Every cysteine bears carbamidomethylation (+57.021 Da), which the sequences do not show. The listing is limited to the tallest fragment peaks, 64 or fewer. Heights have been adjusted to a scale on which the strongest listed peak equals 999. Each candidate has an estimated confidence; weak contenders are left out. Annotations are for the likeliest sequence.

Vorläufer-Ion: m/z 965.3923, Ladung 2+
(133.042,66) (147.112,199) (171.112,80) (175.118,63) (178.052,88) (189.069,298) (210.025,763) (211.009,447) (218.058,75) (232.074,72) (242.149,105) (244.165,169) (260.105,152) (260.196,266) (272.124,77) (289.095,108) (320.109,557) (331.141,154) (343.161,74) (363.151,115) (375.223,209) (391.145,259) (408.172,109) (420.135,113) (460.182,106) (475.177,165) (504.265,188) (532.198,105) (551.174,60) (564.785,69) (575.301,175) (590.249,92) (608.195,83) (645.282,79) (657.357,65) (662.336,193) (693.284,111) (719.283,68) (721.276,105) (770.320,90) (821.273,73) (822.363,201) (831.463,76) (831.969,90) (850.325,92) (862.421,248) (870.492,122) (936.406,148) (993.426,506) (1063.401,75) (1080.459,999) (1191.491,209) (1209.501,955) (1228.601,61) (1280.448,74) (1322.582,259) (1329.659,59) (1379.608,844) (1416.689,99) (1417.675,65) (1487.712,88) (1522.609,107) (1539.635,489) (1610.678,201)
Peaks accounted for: 147.112 (y1+); 260.196 (y2+); 375.223 (y3+); 504.265 (y4+); 575.301 (y5+); 662.336 (y6+); 822.363 (y7+); 936.406 (y8+); 993.426 (y9+); 1080.459 (y10+); 1209.501 (y11+); 1322.582 (y12+); 1379.608 (y13+); 1539.635 (y14+); 770.320 (y14++); 1610.678 (y15+); 189.069 (b2+); 320.109 (b3+); 391.145 (b4+); 551.174 (b5+); 608.195 (b6+); 721.276 (b7+); 850.325 (b8+); 1191.491 (y11-H2O+); 1522.609 (y14-NH3+); 363.151 (a4+); 693.284 (a7+); 171.112 (int GL); 218.058 (int CG); 232.074 (int AC); 260.105 (int GMA); 289.095 (int ACG); 331.141 (int CGL); 420.135 (int GMAC); 460.182 (int CGLE); 133.042 (immonium C(cam))
Matches:
#1 MGMACGLESGNCSAEDLK 0.99
Calculated mass: 1928.7737 Da | Error: -1.9 ppm | Matched intensity: 71% | Bond coverage: 16 of 17 | Species: Mus musculus

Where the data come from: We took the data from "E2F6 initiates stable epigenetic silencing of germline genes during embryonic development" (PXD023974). Organism: Mus musculus. The study asks how the transcription factor E2F6, a PRC1.6 subunit, targets DNA methylation silencing to germline genes in early mouse embryonic development. For the proteomics part, anti-HA immunoprecipitations from nuclear extracts of mouse embryonic stem cells stably expressing 3xHA-E2F6 were compared with immunoprecipitations from untransfected control cells to identify E2F6 interaction partners. Sample conditions: strain: E14TG2a embryonic stem cells; material: nuclear extract; genotype: 3xHA-E2F6 expressing; treatment: anti-HA immunoprecipitation. MS instrument: Q Exactive Plus.